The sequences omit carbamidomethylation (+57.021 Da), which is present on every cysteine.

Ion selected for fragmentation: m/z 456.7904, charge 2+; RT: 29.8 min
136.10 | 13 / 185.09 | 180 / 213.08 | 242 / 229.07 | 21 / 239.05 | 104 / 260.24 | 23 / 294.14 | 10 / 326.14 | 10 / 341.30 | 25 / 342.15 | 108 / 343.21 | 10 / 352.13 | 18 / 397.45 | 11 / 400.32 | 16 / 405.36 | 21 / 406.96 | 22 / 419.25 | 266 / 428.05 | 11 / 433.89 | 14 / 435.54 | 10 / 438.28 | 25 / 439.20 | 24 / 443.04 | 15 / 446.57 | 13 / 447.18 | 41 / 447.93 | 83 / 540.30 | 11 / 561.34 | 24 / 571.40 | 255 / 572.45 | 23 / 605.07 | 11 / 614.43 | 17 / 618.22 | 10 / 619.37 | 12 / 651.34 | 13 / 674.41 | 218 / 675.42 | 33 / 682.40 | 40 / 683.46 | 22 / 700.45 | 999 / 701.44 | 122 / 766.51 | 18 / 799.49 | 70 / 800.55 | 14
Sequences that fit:
  IVEPTILK (prob. 99%)
Mods: none
Elemental formula: C43H77N9O12
Precursor error: -3.2 ppm
Intensity explained: 67%
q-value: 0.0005
Protein match: Benzaldehyde dehydrogenase YfmT (yfmT, O06478)
Protein positions: 362-369
Stretches of unproven order: P4-T5
What each peak is: 700.45 y(6); 571.40 y(5); 213.08 b(2); 185.09 a(2); 701.44 y(6)+i; 342.15 b(3); 447.93 parent-H2O^2; 799.49 y(7); 682.40 y(6)-H2O; 260.24 y(2); 572.45 y(5)+i; 766.51 b(7); 800.55 y(7)+i; 540.30 b(5)

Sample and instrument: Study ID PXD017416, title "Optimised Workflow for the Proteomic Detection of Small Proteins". Sample from Bacillus subtilis subsp. subtilis str. 168. The sample: strain: 168 trp+; material: cells (intracellular proteins); extract: Arg-C digest; method: LTQ Orbitrap Elite, CID. Note that fragmentation was by CID. Expect fragment mass errors of up to 0.5 m/z.